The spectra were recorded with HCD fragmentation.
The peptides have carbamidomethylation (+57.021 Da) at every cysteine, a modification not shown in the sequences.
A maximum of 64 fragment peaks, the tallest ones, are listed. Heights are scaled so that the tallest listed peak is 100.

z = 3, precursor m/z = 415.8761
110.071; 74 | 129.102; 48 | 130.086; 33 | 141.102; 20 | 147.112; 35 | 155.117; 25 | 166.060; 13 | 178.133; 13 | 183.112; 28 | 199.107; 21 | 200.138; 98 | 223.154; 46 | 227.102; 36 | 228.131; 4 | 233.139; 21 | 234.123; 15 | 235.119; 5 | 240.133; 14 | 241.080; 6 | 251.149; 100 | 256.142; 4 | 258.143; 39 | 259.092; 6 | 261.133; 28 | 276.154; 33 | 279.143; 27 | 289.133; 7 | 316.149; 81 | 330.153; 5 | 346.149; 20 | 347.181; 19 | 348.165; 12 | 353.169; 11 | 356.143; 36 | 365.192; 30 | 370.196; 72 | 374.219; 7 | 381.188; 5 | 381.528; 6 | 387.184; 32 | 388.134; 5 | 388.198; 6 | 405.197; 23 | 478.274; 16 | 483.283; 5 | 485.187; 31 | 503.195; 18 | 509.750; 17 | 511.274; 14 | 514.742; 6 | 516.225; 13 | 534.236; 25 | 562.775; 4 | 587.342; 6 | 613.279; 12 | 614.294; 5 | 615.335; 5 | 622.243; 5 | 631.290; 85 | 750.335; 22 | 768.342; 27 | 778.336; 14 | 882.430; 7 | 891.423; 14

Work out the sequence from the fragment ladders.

Given a precursor m/z of 415.8761 and a charge of 3+, the neutral mass equals 1244.606 Da.

Start at 19.018 (water plus a proton) and follow the y series from the C-terminus:
y1 147.112: +128.094 = K
y2 276.154: +129.042 = E
y3 405.197: +129.043 = E
y4 534.236: +129.039 = E
y5 631.290: +97.054 = P
y6 768.342: +137.052 = H
Last y ion to MH+: 477.27 = a gap (residues unknown)

b ions, from the N-terminus, starting at a proton (1.007):
b2 228.131: +227.124 = perhaps A + R, or L/I + N, or Q + V (order unknown)
b3 365.192: +137.061 = H
b4 478.274: +113.082 = L/I
b5 615.335: +137.061 = H

These steps get as far as <227.124>HLHPEEEK, leaving the gaps open. Any L could be I.

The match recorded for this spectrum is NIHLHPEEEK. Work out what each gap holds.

NI weighs 227.127, for the gap of 227.124.
The peptide's calculated mass is 1244.615 Da.

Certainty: 0.99
Annotated peaks: y1 = 147.112, y2 = 276.154, y3 = 405.197, y4 = 534.236, y5 = 631.290, y5(2+) = 316.149, y6 = 768.342, y8(2+) = 509.750, b2 = 228.131, b3 = 365.192, b4 = 478.274, b5 = 615.335, y1-H2O = 129.102, y1-NH3 = 130.086, y2-H2O = 258.143, y3-H2O = 387.184, y4-H2O = 516.225, y5-H2O = 613.279, y6-H2O = 750.335, b3-H2O = 347.181, b3-NH3 = 348.165, a2 = 200.138, a5 = 587.342, internal-PE-CO = 199.107, internal-IH-CO = 223.154, internal-PE = 227.102, internal-HP = 235.119, internal-EE-H2O = 241.080, internal-IH = 251.149, internal-EE = 259.092, internal-PEE = 356.143, internal-EEE = 388.134, internal-PEEE = 485.187, immonium H = 110.071